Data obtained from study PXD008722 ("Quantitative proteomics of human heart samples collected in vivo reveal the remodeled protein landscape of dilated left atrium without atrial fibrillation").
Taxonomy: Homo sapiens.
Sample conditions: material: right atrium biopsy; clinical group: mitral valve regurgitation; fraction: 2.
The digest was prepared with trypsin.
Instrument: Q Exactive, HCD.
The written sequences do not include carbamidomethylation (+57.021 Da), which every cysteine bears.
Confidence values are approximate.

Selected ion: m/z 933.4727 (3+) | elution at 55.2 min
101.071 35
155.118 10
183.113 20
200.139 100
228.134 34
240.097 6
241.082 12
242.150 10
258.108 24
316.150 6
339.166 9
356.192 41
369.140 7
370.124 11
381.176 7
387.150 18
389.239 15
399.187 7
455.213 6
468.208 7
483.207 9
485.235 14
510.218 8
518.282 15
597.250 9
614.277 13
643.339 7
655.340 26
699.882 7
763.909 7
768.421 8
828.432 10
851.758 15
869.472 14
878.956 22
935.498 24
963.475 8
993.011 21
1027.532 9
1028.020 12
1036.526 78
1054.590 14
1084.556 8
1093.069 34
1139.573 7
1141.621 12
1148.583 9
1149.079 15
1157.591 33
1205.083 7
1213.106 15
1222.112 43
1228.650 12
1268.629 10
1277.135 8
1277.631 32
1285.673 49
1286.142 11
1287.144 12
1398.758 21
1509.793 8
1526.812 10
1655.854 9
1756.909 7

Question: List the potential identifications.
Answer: NLQEEISDLTEQLGSSGKTIHELEK - confident

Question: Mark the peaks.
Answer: y3 at 389.24, y4 at 518.28, y5 at 655.34, y6 at 768.42, y7 at 869.47, y9 at 1054.59, y10 at 1141.62, y11 at 1228.65, y12 at 1285.67, y12^2+ at 643.34, y13 at 1398.76, y13^2+ at 699.88, y14 at 1526.81, y14^2+ at 763.91, y15 at 1655.85, y15^2+ at 828.43, y16 at 1756.91, y16^2+ at 878.96, y17^2+ at 935.50, y18^2+ at 993.01, y19^2+ at 1036.53, y20^2+ at 1093.07, y21^2+ at 1157.59, y22^2+ at 1222.11, y23^2+ at 1286.14, b2 at 228.13, b3 at 356.19, b4 at 485.24, b5 at 614.28, y14-NH3 at 1509.79, y19-H2O^2+ at 1027.53, y19-NH3^2+ at 1028.02, y20-NH3^2+ at 1084.56, y21-H2O^2+ at 1148.58, y21-NH3^2+ at 1149.08, y22-H2O^2+ at 1213.11, y23-H2O^2+ at 1277.14, y23-NH3^2+ at 1277.63, b3-NH3 at 339.17, b4-NH3 at 468.21, b5-NH3 at 597.25, a2 at 200.14, int. QE-H2O at 240.10, int. LQ at 242.15, int. QE at 258.11, int. ISD at 316.15, int. QEE-H2O at 369.14, int. QEE at 387.15, imm(Q) at 101.07

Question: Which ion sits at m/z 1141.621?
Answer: The annotation at m/z 1141.621 is y10, which stands for the last 10 residues (SGKTIHELEK), charge 1+.

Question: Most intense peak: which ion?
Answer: The ion at m/z 200.139 is a2, corresponding to the first 2 residues (NL), charge 1+, minus CO.

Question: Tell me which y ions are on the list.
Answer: y3, y4, y5, y6, y7, y9, y10, y11, y12, y13, y14, y15, y16, y17, y18, y19, y20, y21, y22 and y23.

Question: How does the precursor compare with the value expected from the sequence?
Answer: That is an error of -0.7 ppm, since the calculated m/z is 933.4733.